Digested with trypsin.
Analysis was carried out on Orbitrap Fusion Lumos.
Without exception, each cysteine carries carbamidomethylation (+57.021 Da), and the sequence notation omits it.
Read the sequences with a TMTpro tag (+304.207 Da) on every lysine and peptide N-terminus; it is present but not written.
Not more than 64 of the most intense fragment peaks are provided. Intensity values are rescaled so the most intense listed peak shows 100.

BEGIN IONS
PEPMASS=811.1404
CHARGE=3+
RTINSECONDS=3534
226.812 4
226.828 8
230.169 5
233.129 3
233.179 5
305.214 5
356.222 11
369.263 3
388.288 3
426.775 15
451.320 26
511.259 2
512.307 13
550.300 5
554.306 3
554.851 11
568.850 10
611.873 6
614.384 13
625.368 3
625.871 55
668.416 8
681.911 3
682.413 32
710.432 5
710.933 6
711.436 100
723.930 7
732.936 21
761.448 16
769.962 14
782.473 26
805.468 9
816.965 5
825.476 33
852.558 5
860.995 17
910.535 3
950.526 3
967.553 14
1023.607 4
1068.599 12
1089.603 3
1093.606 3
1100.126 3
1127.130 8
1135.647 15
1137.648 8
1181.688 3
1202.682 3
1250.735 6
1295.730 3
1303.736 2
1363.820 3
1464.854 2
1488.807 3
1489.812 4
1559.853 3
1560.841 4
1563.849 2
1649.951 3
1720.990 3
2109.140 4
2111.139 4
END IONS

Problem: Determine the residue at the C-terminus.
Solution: Lysine [K].

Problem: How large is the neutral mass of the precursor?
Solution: (m/z − 1.00728) × 3 = 2430.399 Da.

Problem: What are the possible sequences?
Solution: KDGNLNLTGQAPYK
ID confidence: 99%

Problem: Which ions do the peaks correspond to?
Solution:
305.214 → intact tag
356.222 → y3^2
369.263 → b1^2
426.775 → b2^2
451.320 → y1
512.307 → b4^2
568.850 → b5^2
614.384 → y2
625.871 → b6^2
682.413 → b7^2
711.436 → y3
723.930 → b8-H2O^2
732.936 → b8^2
761.448 → b9^2
782.473 → y4
805.468 → parent-NH3^3
816.965 → b10-NH3^2
825.476 → b10^2
860.995 → b11^2
910.535 → y5
950.526 → y6-NH3
967.553 → y6
1023.607 → b4
1068.599 → y7
1181.688 → y8
1250.735 → b6
1295.730 → y9
1363.820 → b7
1464.854 → b8
1649.951 → b10
1720.990 → b11

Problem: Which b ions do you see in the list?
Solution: b1, b2, b4, b5, b6, b7, b8, b9, b10 and b11.